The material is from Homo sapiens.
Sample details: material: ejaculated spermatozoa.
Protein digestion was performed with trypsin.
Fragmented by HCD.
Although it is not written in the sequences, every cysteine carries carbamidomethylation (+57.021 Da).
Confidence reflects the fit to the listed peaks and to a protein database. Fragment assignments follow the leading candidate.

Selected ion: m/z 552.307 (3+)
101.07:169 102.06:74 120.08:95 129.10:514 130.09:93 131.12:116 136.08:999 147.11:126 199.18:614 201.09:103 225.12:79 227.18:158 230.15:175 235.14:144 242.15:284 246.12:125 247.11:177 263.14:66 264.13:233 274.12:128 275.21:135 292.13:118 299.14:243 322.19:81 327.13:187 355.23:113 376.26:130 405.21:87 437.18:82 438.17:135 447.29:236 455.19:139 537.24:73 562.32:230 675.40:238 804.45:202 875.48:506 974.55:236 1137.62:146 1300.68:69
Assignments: 147.11 -> y1 | 275.21 -> y2 | 376.26 -> y3 | 447.29 -> y4 | 562.32 -> y5 | 675.40 -> y6 | 804.45 -> y7 | 875.48 -> y8 | 974.55 -> y9 | 1137.62 -> y10 | 1300.68 -> y11 | 227.18 -> b2 | 355.23 -> b3 | 129.10 -> y1-H2O | 130.09 -> y1-NH3 | 199.18 -> a2 | 201.09 -> int. AE | 230.15 -> int. TK | 235.14 -> int. YV-CO | 242.15 -> int. LQ | 263.14 -> int. YV | 264.13 -> int. QY-CO | 292.13 -> int. QY | 299.14 -> int. YY-CO | 327.13 -> int. YY | 405.21 -> int. LQY | 455.19 -> int. QYY | 101.07 -> immonium Q | 102.06 -> immonium E | 136.08 -> immonium Y
Candidate peptides:
1. ILQYYVAELDATKK: high, 99%
PTMs: none
Calculated mass: 1653.8978 Da
Backbone bonds with an ion: 12 of 13
Protein: Dynein axonemal heavy chain 8 (DNAH8, Q96JB1)
Residues: 483-496
Taxon: Homo sapiens